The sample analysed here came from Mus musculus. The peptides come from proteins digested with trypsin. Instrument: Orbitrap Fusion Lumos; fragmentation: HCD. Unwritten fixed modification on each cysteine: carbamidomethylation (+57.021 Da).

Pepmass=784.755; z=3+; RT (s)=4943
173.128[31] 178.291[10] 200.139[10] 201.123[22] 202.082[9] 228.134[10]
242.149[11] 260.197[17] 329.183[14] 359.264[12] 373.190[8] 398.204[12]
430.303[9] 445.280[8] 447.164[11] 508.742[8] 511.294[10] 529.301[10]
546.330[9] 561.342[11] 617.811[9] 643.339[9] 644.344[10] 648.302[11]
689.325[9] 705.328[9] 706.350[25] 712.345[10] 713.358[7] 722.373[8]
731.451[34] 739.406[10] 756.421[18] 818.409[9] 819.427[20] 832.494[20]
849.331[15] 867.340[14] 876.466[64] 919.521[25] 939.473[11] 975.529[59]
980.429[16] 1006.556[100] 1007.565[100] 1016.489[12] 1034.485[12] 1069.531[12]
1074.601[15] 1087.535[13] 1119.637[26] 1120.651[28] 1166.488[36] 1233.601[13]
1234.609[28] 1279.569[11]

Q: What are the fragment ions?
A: 173.128 -> a2, 201.123 -> b2, 260.197 -> y2, 329.183 -> b3, 359.264 -> y3, 373.190 -> internal GLMA, 398.204 -> b4-H2O, 430.303 -> y4, 511.294 -> b5-H2O, 529.301 -> b5, 561.342 -> y5, 643.339 -> b6, 731.451 -> y7, 739.406 -> b7-NH3, 756.421 -> b7, 832.494 -> y8, 919.521 -> y9, 1006.556 -> y10, 1007.565 -> y10+i, 1069.531 -> b10-NH3, 1119.637 -> y11, 1233.601 -> b11

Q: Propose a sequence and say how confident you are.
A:
#1 SLQSLNIESNFISSTGLMAVLK: 0.99

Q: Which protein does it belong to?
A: Tropomodulin-4 (Tmod4, Q9JLH8), residues 253 to 274.

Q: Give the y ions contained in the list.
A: y2, y3, y4, y5, y7, y8, y9, y10 and y11.

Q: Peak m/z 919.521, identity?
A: m/z 919.521, ion y9, the last 9 residues (STGLMAVLK), charge 1+.

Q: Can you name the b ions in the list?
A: b2, b3, b5, b6, b7 and b11.